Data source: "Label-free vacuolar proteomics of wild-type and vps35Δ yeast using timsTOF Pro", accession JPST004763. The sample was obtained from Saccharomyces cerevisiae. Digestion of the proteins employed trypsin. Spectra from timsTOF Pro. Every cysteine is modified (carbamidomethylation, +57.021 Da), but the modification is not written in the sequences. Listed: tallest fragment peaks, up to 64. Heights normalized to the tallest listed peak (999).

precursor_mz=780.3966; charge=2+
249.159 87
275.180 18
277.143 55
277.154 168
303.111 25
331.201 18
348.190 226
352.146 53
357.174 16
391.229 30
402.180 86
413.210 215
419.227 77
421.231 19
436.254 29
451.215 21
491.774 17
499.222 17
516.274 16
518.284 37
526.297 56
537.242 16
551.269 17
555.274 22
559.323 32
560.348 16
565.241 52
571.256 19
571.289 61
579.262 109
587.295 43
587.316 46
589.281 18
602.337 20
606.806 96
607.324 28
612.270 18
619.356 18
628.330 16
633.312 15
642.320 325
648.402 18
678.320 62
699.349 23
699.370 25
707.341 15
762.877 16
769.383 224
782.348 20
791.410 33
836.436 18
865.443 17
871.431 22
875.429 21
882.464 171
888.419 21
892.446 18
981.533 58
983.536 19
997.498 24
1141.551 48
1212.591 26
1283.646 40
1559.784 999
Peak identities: {"a(2)": 249.16, "b(2)": 277.15, "int(AAC)": 303.11, "b(3)": 348.19, "int(INE)": 357.17, "int(AACV)": 402.18, "y(3)": 413.21, "b(4)": 419.23, "y(4)": 526.30, "y(9)(2+)": 571.29, "b(5)": 579.26, "y(10)(2+)": 606.81, "y(11)-H2O(2+)": 633.31, "y(11)(2+)": 642.32, "b(6)": 678.32, "b(12)(2+)": 707.34, "y(6)": 769.38, "b(7)": 791.41, "y(7)-NH3": 865.44, "y(7)": 882.46, "b(8)-NH3": 888.42, "y(8)": 981.53, "y(9)": 1141.55, "y(10)": 1212.59, "y(11)": 1283.65, "parent": 1559.78}
Proposed sequence: YIAACVINEIHEK, very high
Formula: C69H110N18O21S
Monoisotopic mass: 1558.7814 Da
Share of listed intensity explained: 78%
Bond coverage: 9 of 12
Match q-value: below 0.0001
From protein: Intermembrane lipid transfer protein VPS13 (VPS13, Q07878)
Observed mass: 1558.779 Da
Residues the ladder does not order: Y1-I2, N8-E9, H11-E12